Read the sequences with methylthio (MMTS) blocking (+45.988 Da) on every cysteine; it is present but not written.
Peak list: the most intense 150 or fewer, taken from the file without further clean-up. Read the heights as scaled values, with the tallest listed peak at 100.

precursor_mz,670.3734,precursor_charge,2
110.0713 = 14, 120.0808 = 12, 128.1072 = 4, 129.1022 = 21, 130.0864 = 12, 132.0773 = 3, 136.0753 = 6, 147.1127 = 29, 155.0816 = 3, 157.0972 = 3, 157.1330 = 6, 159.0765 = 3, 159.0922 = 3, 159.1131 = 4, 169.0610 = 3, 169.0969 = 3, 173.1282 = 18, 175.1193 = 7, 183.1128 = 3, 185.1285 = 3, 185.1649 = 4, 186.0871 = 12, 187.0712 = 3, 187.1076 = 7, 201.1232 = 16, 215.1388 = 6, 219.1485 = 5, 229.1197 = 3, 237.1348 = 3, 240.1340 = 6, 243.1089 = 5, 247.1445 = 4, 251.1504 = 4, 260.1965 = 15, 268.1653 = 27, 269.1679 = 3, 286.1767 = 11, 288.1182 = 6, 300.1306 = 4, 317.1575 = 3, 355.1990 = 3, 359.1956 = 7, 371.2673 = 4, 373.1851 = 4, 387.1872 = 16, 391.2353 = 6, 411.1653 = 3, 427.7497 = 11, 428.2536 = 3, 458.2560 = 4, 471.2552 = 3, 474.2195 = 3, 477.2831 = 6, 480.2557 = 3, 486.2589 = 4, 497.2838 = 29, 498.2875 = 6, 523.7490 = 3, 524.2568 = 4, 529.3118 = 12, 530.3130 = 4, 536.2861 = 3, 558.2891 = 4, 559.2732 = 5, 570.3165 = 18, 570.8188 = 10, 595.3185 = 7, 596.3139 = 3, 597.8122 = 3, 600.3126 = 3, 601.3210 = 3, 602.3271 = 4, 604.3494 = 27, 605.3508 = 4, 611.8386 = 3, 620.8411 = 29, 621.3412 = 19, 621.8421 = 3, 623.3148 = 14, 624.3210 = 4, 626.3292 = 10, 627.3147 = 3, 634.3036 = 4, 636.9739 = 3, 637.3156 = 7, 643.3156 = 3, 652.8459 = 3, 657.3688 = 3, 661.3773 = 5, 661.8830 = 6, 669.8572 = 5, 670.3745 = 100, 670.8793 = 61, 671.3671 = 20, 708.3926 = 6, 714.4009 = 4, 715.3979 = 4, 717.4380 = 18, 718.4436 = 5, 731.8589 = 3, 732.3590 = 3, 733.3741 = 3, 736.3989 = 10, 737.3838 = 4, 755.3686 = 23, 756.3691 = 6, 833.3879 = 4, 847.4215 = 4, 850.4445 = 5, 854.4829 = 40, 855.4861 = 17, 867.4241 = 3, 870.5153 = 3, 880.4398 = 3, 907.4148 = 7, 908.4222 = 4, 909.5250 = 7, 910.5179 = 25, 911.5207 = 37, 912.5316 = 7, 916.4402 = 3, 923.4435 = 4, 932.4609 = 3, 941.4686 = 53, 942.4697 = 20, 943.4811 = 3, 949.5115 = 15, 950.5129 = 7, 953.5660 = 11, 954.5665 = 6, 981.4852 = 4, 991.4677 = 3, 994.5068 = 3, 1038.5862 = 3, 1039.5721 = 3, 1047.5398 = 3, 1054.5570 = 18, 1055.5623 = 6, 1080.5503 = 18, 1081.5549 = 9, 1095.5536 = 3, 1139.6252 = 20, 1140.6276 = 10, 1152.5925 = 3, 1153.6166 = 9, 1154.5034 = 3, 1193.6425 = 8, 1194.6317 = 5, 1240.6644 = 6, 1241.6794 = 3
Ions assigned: y_1 at 147.11 | y_2 at 260.20 | y_3 at 391.24 | y_6 at 604.35 | y_7 at 717.44 | y_8^2 at 427.75 | y_9 at 953.57 | y_9^2 at 477.28 | y_11 at 1139.63 | y_11^2 at 570.32 | y_12 at 1240.66 | y_12^2 at 620.84 | b_2 at 201.12 | b_4 at 387.19 | b_5 at 486.26 | b_6 at 623.31 | b_7 at 736.40 | b_9 at 850.44 | b_10 at 949.51 | b_11 at 1080.55 | b_12 at 1193.64 | y_1-H2O at 129.10 | y_1-NH3 at 130.09 | y_12-H2O^2 at 611.84 | b_2-H2O at 183.11 | b_3-H2O at 240.13 | a_2 at 173.13 | a_4 at 359.20 | a_6 at 595.32 | parent^2 at 670.37 | GV internal at 157.10 | TG internal at 159.08 | GE-H2O internal at 169.06 | GE internal at 187.07 | EV internal at 229.12 | VH internal at 237.13 | HI internal at 251.15 | TGE internal at 288.12 | immonium H at 110.07 | y_8^2 M+1 at 428.25 | y_11^2 M+1 at 570.82 | y_6 M+1 at 605.35 | y_12^2 M+1 at 621.34 | y_12^2 M+2 at 621.84 | b_6 M+1 at 624.32 | parent^2 M+1 at 670.88 | y_7 M+1 at 718.44 | b_10 M+1 at 950.51 | y_9 M+1 at 954.57 | b_11 M+1 at 1081.55 | y_11 M+1 at 1140.63
Hits: {"VTGEVHIGGVMLK": "99%"}
Modified residues: none
Chemical formula: C59H102N16O17S
Precursor error: -0.5 ppm
Share of listed intensity explained: 48%
Cleavages seen: 10 of 12
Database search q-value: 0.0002
Protein: FERM domain containing kindlin 2 (Fermt2, A0A8I6G699)
Residues: 271-283
Another precursor seems to contribute: VSVISVEEPPQR [z=2] - y_1 at 175.12 | b_2 at 187.11 | b_3 at 286.18 | y_4 at 497.28 | y_5 at 626.33 | b_7 at 714.40 | y_6 at 755.37 | y_8 at 941.47 | y_9 at 1054.56 | y_10 at 1153.62

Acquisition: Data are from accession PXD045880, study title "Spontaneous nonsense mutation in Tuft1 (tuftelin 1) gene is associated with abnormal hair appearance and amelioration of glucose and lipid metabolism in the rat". The sample was sourced from Rattus norvegicus. Conditions of this sample: strain: BXH6 recombinant inbred; material: liver; genotype: Tuft1 nonsense mutant. Digestion of the proteins employed trypsin. Measured on Orbitrap Exploris 480 (HCD).